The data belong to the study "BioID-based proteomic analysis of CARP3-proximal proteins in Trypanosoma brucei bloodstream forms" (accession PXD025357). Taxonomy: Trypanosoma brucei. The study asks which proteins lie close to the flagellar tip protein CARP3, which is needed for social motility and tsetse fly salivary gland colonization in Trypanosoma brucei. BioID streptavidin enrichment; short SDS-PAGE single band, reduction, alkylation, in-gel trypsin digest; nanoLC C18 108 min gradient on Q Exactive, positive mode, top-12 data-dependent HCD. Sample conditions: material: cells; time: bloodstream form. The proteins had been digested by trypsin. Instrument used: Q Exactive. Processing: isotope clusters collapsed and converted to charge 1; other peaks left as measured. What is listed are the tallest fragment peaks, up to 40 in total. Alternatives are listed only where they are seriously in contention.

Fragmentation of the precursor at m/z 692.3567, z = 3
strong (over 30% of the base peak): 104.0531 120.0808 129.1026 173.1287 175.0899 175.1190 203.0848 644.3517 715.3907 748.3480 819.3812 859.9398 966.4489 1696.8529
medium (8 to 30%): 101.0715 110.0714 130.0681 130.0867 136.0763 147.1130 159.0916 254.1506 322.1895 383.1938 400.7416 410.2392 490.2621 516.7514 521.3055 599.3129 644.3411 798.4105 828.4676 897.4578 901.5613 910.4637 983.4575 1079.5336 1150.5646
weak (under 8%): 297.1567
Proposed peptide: [Gln->pyro-Glu]-QGIPPQALHALFAEESVER, confident
Formula: C93H143N25O29
Theoretical neutral mass: 2074.0484 Da
Matched intensity: 48%
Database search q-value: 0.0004
Neutral mass: 2074.048 Da
Ion assignments: {"immonium Q": 101.0715, "immonium H": 110.0714, "immonium F": 120.0808, "y1": 175.1190, "a3": 254.1506, "int. PQA": 297.1567, "int. PQAL": 410.2392, "y4": 490.2621, "int. PPQALH": 644.3517, "y6": 748.3480, "y7": 819.3812, "y16 2+": 897.4578, "y8": 966.4489, "y9": 1079.5336, "y10": 1150.5646, "y15": 1696.8529}